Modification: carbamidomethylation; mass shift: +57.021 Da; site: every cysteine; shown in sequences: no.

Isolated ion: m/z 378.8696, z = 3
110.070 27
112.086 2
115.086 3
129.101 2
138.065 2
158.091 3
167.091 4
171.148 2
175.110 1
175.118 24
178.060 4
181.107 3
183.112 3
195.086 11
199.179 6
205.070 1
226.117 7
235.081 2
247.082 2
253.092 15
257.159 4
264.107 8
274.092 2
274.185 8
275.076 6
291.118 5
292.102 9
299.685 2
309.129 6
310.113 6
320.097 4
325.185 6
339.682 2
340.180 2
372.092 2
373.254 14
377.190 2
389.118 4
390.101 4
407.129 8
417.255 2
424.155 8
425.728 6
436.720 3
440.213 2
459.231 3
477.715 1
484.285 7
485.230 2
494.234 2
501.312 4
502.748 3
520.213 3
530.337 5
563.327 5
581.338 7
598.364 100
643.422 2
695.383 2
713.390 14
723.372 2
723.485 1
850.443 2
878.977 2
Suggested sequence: INGHDPQVVR
Match confidence: 99%
Modifications: none
Chemical formula: C48H79N17O15
Calculated mass: 1133.5942 Da
Share of listed intensity explained: 72%
Backbone bonds with an ion: 7 of 9
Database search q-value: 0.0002
Measured neutral mass: 1133.587 Da
Residues whose order the peaks leave open: I1-G3
What each peak is: y1 (175.118), y2 (274.185), y3 (373.254), y4 (501.312), y5 (598.364), y5++ (299.685), y6 (713.390), y7 (850.443), y7++ (425.728), y1-NH3 (158.091), y4-NH3 (484.285), y5-NH3 (581.338), y6-H2O (695.383), y9-NH3++ (502.748), b5-NH3 (520.213), a3 (257.159), internal GH-CO (167.091), internal GH (195.086), internal PQ (226.117), internal HD (253.092), internal NGH (309.129), internal GHD (310.113), internal PQV (325.185), internal NGHD (424.155), internal DPQV (440.213), H immonium (110.070), R-NH3 immonium (112.086)

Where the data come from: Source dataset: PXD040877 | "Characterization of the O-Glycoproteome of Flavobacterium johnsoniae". The sample is from Flavobacterium johnsoniae UW101. For digestion, trypsin was used. What were the spectra measured on? Orbitrap Fusion Lumos.